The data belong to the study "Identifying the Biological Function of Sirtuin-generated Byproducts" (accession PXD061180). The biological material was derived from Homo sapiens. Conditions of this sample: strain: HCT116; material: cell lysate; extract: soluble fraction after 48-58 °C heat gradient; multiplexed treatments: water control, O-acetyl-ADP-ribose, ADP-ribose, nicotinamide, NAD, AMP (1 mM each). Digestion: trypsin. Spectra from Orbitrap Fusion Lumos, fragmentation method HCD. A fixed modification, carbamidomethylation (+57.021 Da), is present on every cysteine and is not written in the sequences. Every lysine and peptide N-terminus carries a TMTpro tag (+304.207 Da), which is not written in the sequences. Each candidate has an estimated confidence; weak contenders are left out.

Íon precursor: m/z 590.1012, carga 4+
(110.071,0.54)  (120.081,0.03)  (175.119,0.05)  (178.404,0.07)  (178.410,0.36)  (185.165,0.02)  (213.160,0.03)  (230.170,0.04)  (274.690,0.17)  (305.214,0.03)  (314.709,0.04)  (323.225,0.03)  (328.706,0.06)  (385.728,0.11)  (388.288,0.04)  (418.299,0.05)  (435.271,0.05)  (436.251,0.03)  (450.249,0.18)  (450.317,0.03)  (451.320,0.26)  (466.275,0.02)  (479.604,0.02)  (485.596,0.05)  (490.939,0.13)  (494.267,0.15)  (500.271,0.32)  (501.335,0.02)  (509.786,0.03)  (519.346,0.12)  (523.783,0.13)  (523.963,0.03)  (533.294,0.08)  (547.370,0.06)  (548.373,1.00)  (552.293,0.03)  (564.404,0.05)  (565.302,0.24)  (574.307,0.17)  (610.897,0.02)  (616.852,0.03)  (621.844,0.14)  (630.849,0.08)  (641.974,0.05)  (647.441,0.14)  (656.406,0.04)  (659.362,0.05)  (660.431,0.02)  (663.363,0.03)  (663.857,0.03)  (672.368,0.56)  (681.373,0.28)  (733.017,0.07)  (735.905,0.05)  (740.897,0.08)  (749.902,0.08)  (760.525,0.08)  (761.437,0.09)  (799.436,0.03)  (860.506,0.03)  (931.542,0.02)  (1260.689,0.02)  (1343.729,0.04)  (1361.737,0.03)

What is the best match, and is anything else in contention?
LTHNEFTITHVIVPK, 99%

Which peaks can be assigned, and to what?
H immonium	110.071
F immonium	120.081
VI-CO internal	185.165
VI internal	213.160
y2^2+	274.690
tag ion	305.214
b3^2+	328.706
b4^2+	385.728
b1	418.299
b5^2+	450.249
y1	451.320
b10^3+	500.271
b2-H2O	501.335
b2	519.346
b6^2+	523.783
b11^3+	533.294
y2	548.373
b7-H2O^2+	565.302
b7^2+	574.307
b8-H2O^2+	621.844
b8^2+	630.849
y3	647.441
b3	656.406
b9-H2O^2+	672.368
b9^2+	681.373
b10-H2O^2+	740.897
b10^2+	749.902
y4	760.525
b11^2+	799.436
b8	1260.689
b9-H2O	1343.729
b9	1361.737

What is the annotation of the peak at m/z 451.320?
What appears at m/z 451.320 is y1, namely the last residue (K), charge 1+.

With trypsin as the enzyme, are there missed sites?
No missed sites.